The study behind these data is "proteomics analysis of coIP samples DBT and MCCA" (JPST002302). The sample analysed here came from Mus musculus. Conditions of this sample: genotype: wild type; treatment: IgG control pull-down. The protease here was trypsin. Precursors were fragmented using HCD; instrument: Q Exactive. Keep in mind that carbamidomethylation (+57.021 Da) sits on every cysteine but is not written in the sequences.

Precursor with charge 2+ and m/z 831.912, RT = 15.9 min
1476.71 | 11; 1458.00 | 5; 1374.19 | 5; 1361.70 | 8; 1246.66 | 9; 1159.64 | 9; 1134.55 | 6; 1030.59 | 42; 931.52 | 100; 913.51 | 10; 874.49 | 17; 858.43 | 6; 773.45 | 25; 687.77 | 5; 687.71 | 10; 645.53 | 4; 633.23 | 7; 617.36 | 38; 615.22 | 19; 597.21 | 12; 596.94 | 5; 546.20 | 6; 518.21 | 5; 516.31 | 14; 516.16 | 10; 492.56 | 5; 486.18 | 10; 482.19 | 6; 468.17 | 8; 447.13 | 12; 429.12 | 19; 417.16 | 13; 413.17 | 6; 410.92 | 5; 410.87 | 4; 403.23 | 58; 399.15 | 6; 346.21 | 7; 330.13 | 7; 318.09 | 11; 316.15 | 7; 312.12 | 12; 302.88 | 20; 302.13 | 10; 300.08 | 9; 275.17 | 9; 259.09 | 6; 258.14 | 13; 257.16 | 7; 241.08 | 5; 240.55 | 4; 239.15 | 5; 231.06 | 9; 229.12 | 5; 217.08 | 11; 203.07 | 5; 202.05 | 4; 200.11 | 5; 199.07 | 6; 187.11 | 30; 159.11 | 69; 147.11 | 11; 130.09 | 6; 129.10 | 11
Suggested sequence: SVDDSEVGTGVTIGAQK (firm)
Calculated monoisotopic mass: 1661.8108 Da
Backbone bonds with an ion: 14 of 16
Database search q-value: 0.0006
Organism: Mus musculus
Neutral mass: 1661.809 Da
Interpreted peaks:
129.10 → y1-H2O
130.09 → y1-NH3
147.11 → y1
159.11 → a2
187.11 → b2
199.07 → SE-H2O internal
203.07 → DS internal
217.08 → SE internal
229.12 → EV internal
231.06 → DD internal
257.16 → y2-H2O
258.14 → y2-NH3
275.17 → y2
300.08 → DDS-H2O internal
302.13 → b3
316.15 → SEV internal
318.09 → DDS internal
330.13 → VDD internal
346.21 → y3
399.15 → b4-H2O
403.23 → y4
417.16 → b4
447.13 → DDSE internal
486.18 → b5-H2O
516.31 → y5
615.22 → b6-H2O
617.36 → y6
633.23 → b6
773.45 → y8
874.49 → y9
913.51 → y10-H2O
931.52 → y10
1030.59 → y11
1159.64 → y12
1246.66 → y13
1361.70 → y14
1476.71 → y15